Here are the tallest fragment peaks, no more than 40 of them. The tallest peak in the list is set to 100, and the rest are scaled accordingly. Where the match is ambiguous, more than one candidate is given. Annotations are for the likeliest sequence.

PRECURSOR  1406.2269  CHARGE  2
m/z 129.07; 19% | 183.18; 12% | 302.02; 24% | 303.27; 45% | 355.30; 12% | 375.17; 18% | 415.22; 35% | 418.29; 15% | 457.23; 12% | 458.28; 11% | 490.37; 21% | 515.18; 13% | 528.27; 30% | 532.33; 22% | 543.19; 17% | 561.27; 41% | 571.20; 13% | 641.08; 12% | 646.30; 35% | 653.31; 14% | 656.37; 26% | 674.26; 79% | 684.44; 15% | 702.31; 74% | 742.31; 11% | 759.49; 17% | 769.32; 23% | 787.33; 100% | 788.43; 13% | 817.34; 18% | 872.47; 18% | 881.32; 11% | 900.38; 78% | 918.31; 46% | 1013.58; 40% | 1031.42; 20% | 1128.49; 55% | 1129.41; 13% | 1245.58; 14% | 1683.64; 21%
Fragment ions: [(129.07, "y1-H2O"), (303.27, "y3"), (375.17, "b3"), (418.29, "y4"), (490.37, "b4"), (515.18, "y5-NH3"), (532.33, "y5"), (543.19, "b5-H2O"), (561.27, "b5"), (646.30, "a6"), (656.37, "b6-H2O"), (674.26, "b6"), (684.44, "y7-H2O"), (702.31, "y7"), (759.49, "a7"), (769.32, "b7-H2O"), (787.33, "b7"), (788.43, "b7 13C"), (817.34, "y8"), (872.47, "a8"), (900.38, "b8"), (918.31, "y9"), (1013.58, "b9"), (1031.42, "y10"), (1128.49, "b10"), (1129.41, "b10 13C"), (1245.58, "y12"), (1683.64, "y16")]
Putative IDs:
1. MKDDAIIILDPVNQDVITDGLNN(deam)GVK | secure
PTMs: deamidation on N23; Error: +0.7 ppm; Cleavages seen: 16 of 25; Neutral mass: 2810.439 Da; Order taken from the database: M1-D3, P11-Q14, D15-V16, G20-L21, G24-K26

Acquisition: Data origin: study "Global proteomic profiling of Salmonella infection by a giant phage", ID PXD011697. The biological source of the sample is Salmonella phage SPN3US. The digesting enzyme was trypsin. MS instrument: Orbitrap Fusion Lumos. Fragment tolerance: 0.5 m/z.